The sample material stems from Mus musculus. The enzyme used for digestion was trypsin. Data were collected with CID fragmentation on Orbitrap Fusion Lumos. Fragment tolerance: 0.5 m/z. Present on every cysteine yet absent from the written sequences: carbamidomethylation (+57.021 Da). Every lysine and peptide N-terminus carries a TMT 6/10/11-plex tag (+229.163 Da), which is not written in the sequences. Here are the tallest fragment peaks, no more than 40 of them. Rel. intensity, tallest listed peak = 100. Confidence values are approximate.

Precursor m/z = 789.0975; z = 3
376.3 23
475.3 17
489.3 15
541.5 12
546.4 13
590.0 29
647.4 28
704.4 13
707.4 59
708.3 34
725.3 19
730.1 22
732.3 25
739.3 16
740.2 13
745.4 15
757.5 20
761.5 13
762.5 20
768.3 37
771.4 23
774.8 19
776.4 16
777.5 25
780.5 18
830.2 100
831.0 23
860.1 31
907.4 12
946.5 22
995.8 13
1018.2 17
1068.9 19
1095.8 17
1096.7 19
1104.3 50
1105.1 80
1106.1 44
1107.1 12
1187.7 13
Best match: TNFDAERDALNIETAVK 0.99
Precursor error: +0.7 ppm | Intensity explained: 44% | Cleavages seen: 10 of 16 | From protein: Annexin A2 (Anxa2, P07356) | Protein positions: 31-47 | Observed mass: 2364.271 Da | Cleavage: one end was not made by the enzyme | Order not fixed by the main ion series: N2-D4, A5-E6, R7-D8, A9-N11
Explained peaks: 376.3 is y1 | 475.3 is y2 | 546.4 is y3 | 590.0 is b8++ | 647.4 is y4 | 707.4 is b4 | 708.3 is b4 isotope | 730.1 is y11++ or b11-H2O++ | 739.3 is b11++ | 776.4 is y5 | 830.2 is y13++ | 860.1 is b13++ | 907.4 is b6 | 995.8 is b16++ | 1018.2 is y16++ | 1187.7 is y9